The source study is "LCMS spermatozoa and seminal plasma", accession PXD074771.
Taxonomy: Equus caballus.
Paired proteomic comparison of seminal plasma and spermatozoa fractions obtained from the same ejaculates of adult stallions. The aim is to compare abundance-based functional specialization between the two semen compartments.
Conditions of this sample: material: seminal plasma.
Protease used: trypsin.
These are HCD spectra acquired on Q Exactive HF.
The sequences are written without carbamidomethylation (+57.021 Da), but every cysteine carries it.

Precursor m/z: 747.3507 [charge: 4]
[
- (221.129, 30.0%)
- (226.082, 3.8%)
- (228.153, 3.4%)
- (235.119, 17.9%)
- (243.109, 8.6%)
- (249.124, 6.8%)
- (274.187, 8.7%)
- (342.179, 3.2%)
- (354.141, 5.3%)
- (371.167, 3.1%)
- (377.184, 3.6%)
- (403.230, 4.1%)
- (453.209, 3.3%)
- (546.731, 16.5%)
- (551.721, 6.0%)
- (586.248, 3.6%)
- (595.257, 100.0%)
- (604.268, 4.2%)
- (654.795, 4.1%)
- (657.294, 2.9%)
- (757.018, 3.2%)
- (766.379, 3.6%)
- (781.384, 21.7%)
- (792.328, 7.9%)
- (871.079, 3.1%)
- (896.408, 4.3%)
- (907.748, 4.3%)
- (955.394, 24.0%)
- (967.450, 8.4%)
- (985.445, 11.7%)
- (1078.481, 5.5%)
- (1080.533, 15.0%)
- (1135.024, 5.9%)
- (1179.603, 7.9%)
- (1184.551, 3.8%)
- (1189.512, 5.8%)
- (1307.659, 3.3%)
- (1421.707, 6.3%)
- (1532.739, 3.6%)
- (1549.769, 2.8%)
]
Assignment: TFQNQVLADPDRPLSDPHYCNDEVR
Assignment confidence: 99%
Modifications: only the fixed ones
Elemental formula: C127H192N38O44S
Explained intensity: 71%
Observed mass: 2985.374 Da
Residues whose order the peaks leave open: T1-F2, N4-Q5, A8-D9, P10-D16, C20-D22, V24-R25
Peaks accounted for: 595.257 is y9^2, 221.129 is a2, 955.394 is y7, 235.119 is PH internal, 546.731 is y8^2, 985.445 is y16^2, 274.187 is y2, 243.109 is QN internal, 792.328 is y6, 249.124 is b2, 1135.024 is y19^2, 1189.512 is y9, 1078.481 is y18^2, 403.230 is y3, 1184.551 is y20^2, 586.248 is y9-18^2, 377.184 is b3, 342.179 is NQV internal, 757.018 is y19^3, 371.167 is QNQ internal, 657.294 is y16^3